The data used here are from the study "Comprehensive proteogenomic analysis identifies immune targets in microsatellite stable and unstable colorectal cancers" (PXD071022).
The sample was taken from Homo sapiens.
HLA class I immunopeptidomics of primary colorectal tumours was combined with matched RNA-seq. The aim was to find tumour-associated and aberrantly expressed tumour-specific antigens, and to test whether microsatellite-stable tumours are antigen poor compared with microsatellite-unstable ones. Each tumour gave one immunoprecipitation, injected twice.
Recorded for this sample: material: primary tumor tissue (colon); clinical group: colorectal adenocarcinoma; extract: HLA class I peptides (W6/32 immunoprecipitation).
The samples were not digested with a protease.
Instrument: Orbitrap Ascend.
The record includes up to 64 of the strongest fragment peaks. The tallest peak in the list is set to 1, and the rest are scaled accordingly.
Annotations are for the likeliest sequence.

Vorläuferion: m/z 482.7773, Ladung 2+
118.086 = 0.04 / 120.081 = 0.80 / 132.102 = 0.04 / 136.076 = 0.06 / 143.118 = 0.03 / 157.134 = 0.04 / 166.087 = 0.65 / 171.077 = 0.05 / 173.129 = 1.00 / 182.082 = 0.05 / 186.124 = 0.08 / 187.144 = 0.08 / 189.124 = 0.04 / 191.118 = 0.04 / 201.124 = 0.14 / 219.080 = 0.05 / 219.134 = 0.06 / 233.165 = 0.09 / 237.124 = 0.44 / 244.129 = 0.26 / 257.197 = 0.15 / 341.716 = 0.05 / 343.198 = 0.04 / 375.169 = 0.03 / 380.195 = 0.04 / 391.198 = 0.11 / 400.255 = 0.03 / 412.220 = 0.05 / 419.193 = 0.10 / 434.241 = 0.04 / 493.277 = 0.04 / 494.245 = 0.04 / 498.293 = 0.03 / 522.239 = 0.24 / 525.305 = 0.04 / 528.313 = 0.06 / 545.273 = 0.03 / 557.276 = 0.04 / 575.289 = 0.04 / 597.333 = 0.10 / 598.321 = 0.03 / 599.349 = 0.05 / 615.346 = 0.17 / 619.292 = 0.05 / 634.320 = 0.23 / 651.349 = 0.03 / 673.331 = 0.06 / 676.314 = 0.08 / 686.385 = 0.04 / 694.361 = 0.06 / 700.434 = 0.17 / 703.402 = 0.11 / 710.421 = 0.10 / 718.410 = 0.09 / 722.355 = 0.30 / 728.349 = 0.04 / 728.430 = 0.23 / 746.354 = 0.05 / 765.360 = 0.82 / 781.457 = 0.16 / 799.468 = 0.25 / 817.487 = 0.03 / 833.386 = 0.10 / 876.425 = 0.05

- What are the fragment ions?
  166.087 = y1, 237.124 = y2, 186.124 = b2, 400.255 = b4, 528.313 = b5, 615.346 = b6, 728.430 = b7, 799.468 = b8, 597.333 = b6-H2O, 598.321 = b6-NH3, 710.421 = b7-H2O, 781.457 = b8-H2O, 700.434 = a7, 343.198 = internal TIQ, 120.081 = Imm-F

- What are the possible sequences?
  GKTIQSIAF, probability 99%

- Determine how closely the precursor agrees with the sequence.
  m/z calculated: 482.7767. Resulting error: +1.2 ppm.

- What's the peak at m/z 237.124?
  m/z 237.124 is due to y2, that is, the last 2 residues (AF), charge 1+.